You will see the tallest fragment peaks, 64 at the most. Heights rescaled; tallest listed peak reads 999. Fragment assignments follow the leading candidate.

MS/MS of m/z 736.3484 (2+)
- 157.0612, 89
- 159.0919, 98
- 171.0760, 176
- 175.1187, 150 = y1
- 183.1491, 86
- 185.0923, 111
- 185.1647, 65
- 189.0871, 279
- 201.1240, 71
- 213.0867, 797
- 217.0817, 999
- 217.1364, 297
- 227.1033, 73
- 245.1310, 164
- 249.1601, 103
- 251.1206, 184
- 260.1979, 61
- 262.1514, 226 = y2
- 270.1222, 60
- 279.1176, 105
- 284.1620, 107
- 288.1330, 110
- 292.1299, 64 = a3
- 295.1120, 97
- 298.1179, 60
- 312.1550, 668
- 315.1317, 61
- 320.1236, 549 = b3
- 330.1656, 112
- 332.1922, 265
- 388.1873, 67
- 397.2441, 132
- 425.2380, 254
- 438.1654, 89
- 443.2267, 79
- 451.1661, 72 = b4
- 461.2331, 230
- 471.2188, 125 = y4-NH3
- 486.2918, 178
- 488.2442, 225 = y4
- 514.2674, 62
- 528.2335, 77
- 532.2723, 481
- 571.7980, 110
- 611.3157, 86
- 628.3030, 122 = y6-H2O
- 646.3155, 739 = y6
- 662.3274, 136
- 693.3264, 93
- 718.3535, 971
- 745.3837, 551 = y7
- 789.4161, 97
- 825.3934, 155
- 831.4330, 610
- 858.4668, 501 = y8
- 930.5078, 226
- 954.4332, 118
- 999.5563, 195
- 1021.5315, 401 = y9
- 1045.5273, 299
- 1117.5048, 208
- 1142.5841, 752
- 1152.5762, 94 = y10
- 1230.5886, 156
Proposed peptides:
- DGFMYLVGTPESR: high
Modifications: none
Mass error: +0.6 ppm
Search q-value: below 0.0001
Taxon: Cupriavidus metallidurans
Order not shown by the fragments: D1-F3, G8-T9, P10-E11
Probable co-eluting peptide: TDLPDVIWAEGGAK (2+, m/z 736.37): b2 217.0817, b3 330.1656, y4 332.1922, y5 461.2331, y6 532.2723, y7 718.3535, y8 831.4330, y9 930.5078, y10 1045.5273, y11 1142.5841

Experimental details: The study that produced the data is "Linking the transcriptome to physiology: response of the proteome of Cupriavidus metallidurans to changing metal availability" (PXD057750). The sample is from Cupriavidus metallidurans CH34. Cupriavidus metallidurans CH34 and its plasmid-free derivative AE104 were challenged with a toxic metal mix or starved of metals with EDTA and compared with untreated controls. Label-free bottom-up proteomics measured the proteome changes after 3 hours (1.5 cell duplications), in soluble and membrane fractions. Recorded for this sample: medium: Tris-buffered mineral salt medium with sodium gluconate. Proteolysis: trypsin. For these measurements the instrument was Orbitrap Exploris 480 and fragmentation was done by HCD.